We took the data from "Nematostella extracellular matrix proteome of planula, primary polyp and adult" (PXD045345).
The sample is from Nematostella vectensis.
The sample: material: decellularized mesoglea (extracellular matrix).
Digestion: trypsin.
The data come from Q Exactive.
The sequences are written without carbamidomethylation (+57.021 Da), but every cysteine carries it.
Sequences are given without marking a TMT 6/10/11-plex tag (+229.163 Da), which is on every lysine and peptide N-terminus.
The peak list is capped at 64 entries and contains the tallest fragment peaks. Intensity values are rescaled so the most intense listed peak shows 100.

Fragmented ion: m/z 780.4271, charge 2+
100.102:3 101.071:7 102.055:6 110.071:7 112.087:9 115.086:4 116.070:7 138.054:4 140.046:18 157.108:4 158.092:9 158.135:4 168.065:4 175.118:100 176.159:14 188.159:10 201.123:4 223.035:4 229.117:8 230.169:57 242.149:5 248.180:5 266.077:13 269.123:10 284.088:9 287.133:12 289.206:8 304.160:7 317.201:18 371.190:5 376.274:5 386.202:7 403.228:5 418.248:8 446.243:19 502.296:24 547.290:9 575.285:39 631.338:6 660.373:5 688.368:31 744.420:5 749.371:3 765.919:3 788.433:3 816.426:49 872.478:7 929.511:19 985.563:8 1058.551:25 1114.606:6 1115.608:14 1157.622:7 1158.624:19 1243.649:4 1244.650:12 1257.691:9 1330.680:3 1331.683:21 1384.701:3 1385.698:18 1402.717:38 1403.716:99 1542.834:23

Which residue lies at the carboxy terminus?
Arginine, R.

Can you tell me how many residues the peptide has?
Its length is 11 residues.

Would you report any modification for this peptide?
No, none to report.

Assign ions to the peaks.
175.118 = y1 | 304.160 = y2 | 403.228 = y3 | 502.296 = y4 | 631.338 = y5 | 744.420 = y6 | 872.478 = y7 | 985.563 = y8 | 1114.606 = y9 | 1243.649 = y10 | 317.201 = b1 | 446.243 = b2 | 575.285 = b3 | 688.368 = b4 | 816.426 = b5 | 929.511 = b6 | 1058.551 = b7 | 1157.622 = b8 | 157.108 = y1-H2O | 158.092 = y1-NH3 | 287.133 = y2-NH3 | 386.202 = y3-NH3 | 289.206 = a1 | 418.248 = a2 | 547.290 = a3 | 660.373 = a4 | 788.433 = a5 | 201.123 = int(EV-CO) | 229.117 = int(EV) | 242.149 = int(IQ) | 371.190 = int(EIQ) | 101.071 = imm. Q | 102.055 = imm. E | 112.087 = imm. R-NH3 | 230.169 = whole tag

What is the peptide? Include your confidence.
{"SEEIQIEVVER": 0.99}

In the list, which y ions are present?
y1, y2, y3, y4, y5, y6, y7, y8, y9 and y10.

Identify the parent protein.
Band 7 domain-containing protein (NEMVEDRAFT_v1g189130, A7SF43), residues 254 to 264.

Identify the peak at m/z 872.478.
m/z: 872.478 | Ion: y7 | Description: the last 7 residues (QIEVVER), charge 1+

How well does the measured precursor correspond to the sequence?
The calculated value is m/z 780.4275, and the resulting error is -0.6 ppm.